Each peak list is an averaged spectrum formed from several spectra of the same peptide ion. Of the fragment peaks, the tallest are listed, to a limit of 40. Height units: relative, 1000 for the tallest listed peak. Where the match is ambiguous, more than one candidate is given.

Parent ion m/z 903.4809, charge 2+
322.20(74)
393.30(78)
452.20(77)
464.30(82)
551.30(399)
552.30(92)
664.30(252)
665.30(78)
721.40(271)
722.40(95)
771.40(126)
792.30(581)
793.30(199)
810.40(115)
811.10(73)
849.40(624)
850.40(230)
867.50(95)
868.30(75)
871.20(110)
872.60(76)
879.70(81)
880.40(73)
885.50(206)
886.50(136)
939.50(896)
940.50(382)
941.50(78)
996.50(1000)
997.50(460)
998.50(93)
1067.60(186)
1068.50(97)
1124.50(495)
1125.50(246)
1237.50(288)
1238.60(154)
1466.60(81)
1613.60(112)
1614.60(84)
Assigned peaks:
996.50: y10
939.50: y9
849.40: b9-H2O
1124.50: y12
997.50: y10 iso1
551.30: y5
940.50: y9 iso1
1237.50: y13
721.40: b7-H2O
664.30: b6-H2O
1125.50: y12 iso1
850.40: b9-H2O iso1
1067.60: y11
771.40: y7
810.40: b8
1068.50: y11 iso1
867.50: b9
464.30: y4
393.30: y3
452.20: b4-H2O
322.20: y2
Proposed peptides:
* (ac)-TQVVVLGAGPAGYSAAFR (confidence 0.99)
Modifications: acetylation on the N-terminus
Molecular formula: C82H128N22O24
Monoisotopic mass: 1804.9472 Da
Share of listed intensity explained: 72%
Cleavages seen: 10 of 17
Source protein: Dihydrolipoyl dehydrogenase (lpdA, P0A9P0)
Protein's organism: Escherichia coli
Order not shown by the fragments: T1-V5, P10-A11, G12-Y13, F17-R18

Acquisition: Sample origin: Escherichia coli. Method used for fragmentation: CID. Low-resolution MS/MS; allow 0.5 m/z on fragment masses.